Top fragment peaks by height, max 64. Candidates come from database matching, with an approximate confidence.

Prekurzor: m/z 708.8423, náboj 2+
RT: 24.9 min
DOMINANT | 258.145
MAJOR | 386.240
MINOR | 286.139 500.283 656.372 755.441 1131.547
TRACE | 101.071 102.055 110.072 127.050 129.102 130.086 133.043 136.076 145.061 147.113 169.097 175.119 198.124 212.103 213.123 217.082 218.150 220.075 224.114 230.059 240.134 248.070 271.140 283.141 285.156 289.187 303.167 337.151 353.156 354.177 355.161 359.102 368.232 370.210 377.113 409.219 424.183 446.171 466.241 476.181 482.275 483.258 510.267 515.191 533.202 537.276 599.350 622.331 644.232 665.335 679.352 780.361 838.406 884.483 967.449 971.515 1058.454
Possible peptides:
  (+57.02)-DIC(+57.02)SEVGVNPAAK (0.65)
  something unlisted (0.35)
Interpreted peaks:
y1: 147.11
y2: 218.15
y3: 289.19
y4: 386.24
y5: 500.28
y6: 599.35
y7: 656.37
y8: 755.44
y9: 884.48
y10: 971.52
y11: 1131.55
b2: 286.14
b3: 446.17
b4: 533.20
y1-H2O: 129.10
y1-NH3: 130.09
y5-NH3: 483.26
b4-H2O: 515.19
b5-H2O: 644.23
a1: 145.06
a2: 258.15
PA internal: 169.10
NP internal: 212.10
SE internal: 217.08
C(+57.02)S-CO internal: 220.08
C(+57.02)S-H2O internal: 230.06
PAA internal: 240.13
C(+57.02)S internal: 248.07
GVN internal: 271.14
NPA internal: 283.14
NPAA internal: 354.18
C(+57.02)SE-H2O internal: 359.10
VGVN internal: 370.21
C(+57.02)SE internal: 377.11
C(+57.02)SEV internal: 476.18
Imm-E: 102.06
Imm-C(cam): 133.04

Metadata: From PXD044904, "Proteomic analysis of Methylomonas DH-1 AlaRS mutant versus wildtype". organism=Methylomonas sp. Recorded for this sample: strain: DH-1; material: cells; medium: nitrate mineral salts medium with 20% methane. The digestion used trypsin. Recorded with HCD fragmentation (instrument: Q Exactive Plus).